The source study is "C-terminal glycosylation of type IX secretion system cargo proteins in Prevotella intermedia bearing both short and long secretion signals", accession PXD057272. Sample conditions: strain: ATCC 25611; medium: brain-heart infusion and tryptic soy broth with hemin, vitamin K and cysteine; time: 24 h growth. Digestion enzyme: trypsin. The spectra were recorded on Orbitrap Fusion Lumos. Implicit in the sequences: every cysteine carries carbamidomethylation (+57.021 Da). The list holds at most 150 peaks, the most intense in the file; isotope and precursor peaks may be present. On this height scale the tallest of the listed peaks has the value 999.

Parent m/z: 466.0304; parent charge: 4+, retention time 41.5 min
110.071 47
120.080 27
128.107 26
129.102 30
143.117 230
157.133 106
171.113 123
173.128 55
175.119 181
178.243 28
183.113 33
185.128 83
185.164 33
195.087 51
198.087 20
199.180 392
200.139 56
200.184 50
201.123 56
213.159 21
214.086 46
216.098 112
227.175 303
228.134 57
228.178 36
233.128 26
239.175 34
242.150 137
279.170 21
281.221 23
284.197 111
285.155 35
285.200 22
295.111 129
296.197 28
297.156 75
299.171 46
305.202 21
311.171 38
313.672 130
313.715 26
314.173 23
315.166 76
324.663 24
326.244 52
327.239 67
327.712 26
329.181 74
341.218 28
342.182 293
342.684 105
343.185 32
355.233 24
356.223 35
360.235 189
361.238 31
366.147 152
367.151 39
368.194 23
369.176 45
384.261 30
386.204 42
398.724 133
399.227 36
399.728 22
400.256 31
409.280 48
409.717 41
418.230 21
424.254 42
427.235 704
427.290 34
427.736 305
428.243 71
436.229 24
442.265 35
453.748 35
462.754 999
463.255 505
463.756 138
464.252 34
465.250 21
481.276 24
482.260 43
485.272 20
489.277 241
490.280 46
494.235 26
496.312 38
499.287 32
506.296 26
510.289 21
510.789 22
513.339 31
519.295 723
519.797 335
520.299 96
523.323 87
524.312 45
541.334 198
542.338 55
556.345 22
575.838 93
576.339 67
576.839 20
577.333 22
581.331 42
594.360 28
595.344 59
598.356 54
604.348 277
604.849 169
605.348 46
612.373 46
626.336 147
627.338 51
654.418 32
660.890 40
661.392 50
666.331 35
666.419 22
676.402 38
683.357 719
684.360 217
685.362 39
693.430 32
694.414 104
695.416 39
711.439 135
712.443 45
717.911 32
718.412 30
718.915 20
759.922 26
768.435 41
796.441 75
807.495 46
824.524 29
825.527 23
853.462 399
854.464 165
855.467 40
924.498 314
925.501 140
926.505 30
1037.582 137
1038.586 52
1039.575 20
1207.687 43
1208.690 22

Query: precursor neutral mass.
The calculation (m/z − 1.00728) × 4 returns 1860.092 Da.

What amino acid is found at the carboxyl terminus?
R, arginine.

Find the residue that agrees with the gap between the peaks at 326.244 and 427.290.
The observed gap, 101.046, agrees with the residue mass of threonine (T), 101.048.

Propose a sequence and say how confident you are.
LLVTNIGILAGIGHEGKR
Posterior probability: 99%

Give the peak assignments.
462.754: y9++
519.295: y10++
683.357: y6
427.235: y8++
463.255: y9++ isotope
853.462: y8
199.180: a2
519.797: y10++ isotope
924.498: y9
427.736: y8++ isotope
227.175: b2
342.182: y6++
604.348: y12++
489.277: y4
143.117: internal-IG-CO
684.360: y6 isotope
541.334: b5
360.235: y3
175.119: y1
604.849: y12++ isotope
854.464: y8 isotope
626.336: y5
925.501: y9 isotope
463.756: y9++ 2nd isotope
242.150: internal-LAG
1037.582: y10
711.439: b7
398.724: y7++
313.672: y5++
171.113: internal-IG
216.098: internal-TN
284.197: internal-IGI
157.133: internal-LA-CO
342.684: y6++ isotope
694.414: b7-NH3
520.299: y10++ 2nd isotope
575.838: y11++
523.323: b5-H2O
185.128: internal-LA
315.166: internal-VTN
297.156: internal-VTN-H2O
796.441: y7
329.181: internal-TNI
576.339: y11++ isotope
595.344: y12-H2O++
228.134: internal-NI
201.123: internal-VT
200.139: internal-NI-CO
542.338: b5 isotope
173.128: internal-VT-CO
1038.586: y10 isotope
326.244: b3
195.087: internal-GH
627.338: y5 isotope
200.184: a2 isotope
661.392: y13++ isotope
409.280: b4-H2O
110.071: H immonium
605.348: y12++ 2nd isotope
807.495: b8-NH3
299.171: internal-AGIG
490.280: y4 isotope
712.443: b7 isotope
524.312: b5-NH3
1207.687: y12
386.204: internal-TNIG
768.435: y15++
855.467: y8 2nd isotope
660.890: y13++
685.362: y6 2nd isotope
695.416: b7-NH3 isotope
311.171: internal-TNI-H2O
399.227: y7++ isotope
228.178: b2 isotope
453.748: y9-H2O++
285.155: y8+++
666.331: y6-NH3
427.290: b4
185.164: internal-LV-CO
183.113: internal-VT-H2O
654.418: b6
717.911: y14++
343.185: y6++ 2nd isotope
693.430: b7-H2O
361.238: y3 isotope
513.339: a5
718.412: y14++ isotope
926.505: y9 2nd isotope
824.524: b8
759.922: y15-NH3++
355.233: internal-GILA
825.527: b8 isotope
314.173: y5++ isotope
1208.690: y12 isotope
285.200: internal-IGI isotope
510.789: y10-H2O++ isotope
399.728: y7++ 2nd isotope
510.289: y10-H2O++
213.159: internal-LV
418.230: y8-H2O++
576.839: y11++ 2nd isotope
198.087: internal-TN-H2O
718.915: y14++ 2nd isotope

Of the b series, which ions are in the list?
b2, b3, b4, b5, b6, b7 and b8.

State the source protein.
Imidazolonepropionase (hutI, A0A2D3L8A2), residues 3 to 20.